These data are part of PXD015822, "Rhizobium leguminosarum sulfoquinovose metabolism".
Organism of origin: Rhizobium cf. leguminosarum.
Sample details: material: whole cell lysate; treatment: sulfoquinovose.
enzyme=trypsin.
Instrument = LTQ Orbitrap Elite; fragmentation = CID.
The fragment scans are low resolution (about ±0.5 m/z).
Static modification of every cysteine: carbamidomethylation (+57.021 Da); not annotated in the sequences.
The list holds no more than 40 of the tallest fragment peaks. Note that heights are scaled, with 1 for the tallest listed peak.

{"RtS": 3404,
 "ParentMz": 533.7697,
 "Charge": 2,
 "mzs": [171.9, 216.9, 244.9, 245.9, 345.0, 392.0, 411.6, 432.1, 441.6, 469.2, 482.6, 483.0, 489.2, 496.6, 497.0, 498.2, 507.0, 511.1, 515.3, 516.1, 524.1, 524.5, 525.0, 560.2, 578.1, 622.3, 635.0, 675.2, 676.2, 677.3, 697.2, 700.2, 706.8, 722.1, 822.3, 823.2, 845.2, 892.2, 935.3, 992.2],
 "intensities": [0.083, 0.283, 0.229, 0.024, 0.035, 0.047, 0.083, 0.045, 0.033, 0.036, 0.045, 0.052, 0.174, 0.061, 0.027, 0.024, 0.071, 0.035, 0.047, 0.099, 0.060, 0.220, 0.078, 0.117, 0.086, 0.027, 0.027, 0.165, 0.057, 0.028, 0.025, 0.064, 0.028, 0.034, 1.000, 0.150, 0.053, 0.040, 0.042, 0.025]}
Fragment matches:
- y3+, 345.0
- y4+, 432.1
- y5+, 489.2
- y6+, 560.2
- y7+, 675.2
- y8+, 822.3
- y8++, 411.6
- y9+, 935.3
- b3+, 392.0
- b4+, 507.0
- b5+, 578.1
- b6+, 635.0
- b7+, 722.1
- b9+, 892.2
- a2+, 216.9
- b2+ or y5++, 244.9
- prec-H2O++, 524.5
- y7+ isotope, 676.2
- y8+ isotope, 823.2
Best candidate: MIFDAGSGLR
Estimated confidence: 0.99
Chemical formula: C46H75N13O14S | Precursor mass error: -2.7 ppm | Share of listed intensity explained: 75% | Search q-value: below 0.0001 | Precursor neutral mass: 1065.525 Da